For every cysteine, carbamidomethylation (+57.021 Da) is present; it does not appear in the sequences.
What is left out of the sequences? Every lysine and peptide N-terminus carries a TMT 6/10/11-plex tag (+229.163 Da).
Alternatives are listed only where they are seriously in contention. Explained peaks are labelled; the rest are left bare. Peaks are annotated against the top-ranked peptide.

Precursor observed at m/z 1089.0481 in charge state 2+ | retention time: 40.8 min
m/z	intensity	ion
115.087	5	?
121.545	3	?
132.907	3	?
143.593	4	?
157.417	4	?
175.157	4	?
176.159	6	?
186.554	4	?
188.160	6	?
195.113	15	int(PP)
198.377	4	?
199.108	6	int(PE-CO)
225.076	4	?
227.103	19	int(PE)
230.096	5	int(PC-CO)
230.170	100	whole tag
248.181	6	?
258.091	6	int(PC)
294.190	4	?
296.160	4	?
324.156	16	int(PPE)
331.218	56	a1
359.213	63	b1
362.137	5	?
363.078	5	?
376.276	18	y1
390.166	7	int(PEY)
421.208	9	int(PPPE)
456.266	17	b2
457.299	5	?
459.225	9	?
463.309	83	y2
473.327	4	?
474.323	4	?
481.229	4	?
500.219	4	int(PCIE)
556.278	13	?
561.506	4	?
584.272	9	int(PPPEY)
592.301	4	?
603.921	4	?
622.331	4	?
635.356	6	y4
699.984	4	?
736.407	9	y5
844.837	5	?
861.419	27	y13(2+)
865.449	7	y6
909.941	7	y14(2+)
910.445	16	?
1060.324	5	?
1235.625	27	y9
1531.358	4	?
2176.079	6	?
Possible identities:
* EPPPEYPCIETGDSK (0.99)
Modified residues: only the fixed ones
Chemical formula: C90[13C]8H151N19[15N]2O32S
Monoisotopic mass: 2176.0764 Da
Error: +2.4 ppm
Matched intensity: 76%
Backbone bonds with an ion: 8 of 14
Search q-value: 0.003
Species: Mus musculus

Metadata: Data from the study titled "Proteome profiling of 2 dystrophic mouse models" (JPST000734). The sample derives from Mus musculus. Sample details: strain: C57BL/6 background; material: tibialis anterior muscle; health: mixed: healthy and Duchenne muscular dystrophy models; time: 80 weeks of age; multiplexed genotypes: wild type, mdx, mdx52 (3 mice each); fraction: IEF fraction 18. Enzyme: trypsin. The spectra come from Q Exactive, and fragmentation was by HCD.